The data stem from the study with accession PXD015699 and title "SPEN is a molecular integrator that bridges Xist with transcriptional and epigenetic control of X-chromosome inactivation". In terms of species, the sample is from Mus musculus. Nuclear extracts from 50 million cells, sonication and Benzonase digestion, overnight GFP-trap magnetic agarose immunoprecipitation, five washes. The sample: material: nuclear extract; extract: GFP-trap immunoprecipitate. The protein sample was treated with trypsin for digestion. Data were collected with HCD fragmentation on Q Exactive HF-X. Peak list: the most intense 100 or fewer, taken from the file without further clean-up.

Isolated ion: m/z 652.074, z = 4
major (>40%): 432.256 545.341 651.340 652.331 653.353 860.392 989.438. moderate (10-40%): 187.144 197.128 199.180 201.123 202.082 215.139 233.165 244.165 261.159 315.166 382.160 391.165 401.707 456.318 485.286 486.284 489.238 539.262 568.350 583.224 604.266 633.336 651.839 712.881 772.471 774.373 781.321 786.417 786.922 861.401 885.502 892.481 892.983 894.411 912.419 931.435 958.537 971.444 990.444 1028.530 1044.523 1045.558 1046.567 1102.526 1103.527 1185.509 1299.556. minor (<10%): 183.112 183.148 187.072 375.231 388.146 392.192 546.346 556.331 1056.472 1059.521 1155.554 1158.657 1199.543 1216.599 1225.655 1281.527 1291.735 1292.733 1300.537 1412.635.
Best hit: FLGSEGSGNGQFLRPQGVAVDQEGR (confidence 90%)
Modified residues: none
Calculated monoisotopic mass: 2604.2681 Da
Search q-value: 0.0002
Protein: E3 ubiquitin-protein ligase TRIM71 (Trim71, Q1PSW8)
Location: 770-794
Taxon: Mus musculus
Residues whose order the peaks leave open: F1-L2, G3-Q11, L13-V18, A19-V20, Q22-R25
Peaks accounted for: 233.165 a2, 261.159 b2, 489.238 y4, 604.266 y5, 712.881 y13 2+, 774.373 y7, 786.417 y14 2+, 786.922 y14 2+ M+1
Probably mixed in: EGYHNPTISGENLIGLSR [z=3] - 187.072 b2, 375.231 y3, 432.256 y4, 545.341 y5, 912.419 b8, 1045.558 y10, 1056.472 b10, 1185.509 b11, 1299.556 b12, 1412.635 b13